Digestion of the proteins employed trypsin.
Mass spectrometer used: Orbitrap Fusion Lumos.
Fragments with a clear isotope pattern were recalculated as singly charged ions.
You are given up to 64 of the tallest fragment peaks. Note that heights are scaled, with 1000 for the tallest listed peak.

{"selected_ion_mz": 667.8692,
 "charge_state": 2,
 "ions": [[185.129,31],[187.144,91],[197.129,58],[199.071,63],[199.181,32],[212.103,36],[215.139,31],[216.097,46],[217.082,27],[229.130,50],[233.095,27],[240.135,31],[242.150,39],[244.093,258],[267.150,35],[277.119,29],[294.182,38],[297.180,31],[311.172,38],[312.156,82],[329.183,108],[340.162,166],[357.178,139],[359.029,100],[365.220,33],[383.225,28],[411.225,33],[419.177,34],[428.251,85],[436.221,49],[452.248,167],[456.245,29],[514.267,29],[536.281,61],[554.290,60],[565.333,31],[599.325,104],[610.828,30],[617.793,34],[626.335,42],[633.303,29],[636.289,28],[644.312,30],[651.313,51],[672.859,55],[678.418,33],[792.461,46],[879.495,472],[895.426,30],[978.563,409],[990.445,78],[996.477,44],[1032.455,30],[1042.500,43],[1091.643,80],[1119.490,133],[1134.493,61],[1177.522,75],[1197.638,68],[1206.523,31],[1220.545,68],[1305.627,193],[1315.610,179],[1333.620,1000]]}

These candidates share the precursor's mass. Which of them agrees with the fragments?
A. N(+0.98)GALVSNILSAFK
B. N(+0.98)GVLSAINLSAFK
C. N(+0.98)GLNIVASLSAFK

Answer: A

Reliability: good, 95%
Marked peaks: a3 (216.097), int. GAL (242.150), b3 (244.093), y2 (294.182), a4 (329.183), b4 (357.178), y3 (365.220), a5 (428.251), y4 (452.248), b5 (456.245), y5 (565.333), y6 (678.418), y7 (792.461), y8 (879.495), y9 (978.563), y10 (1091.643)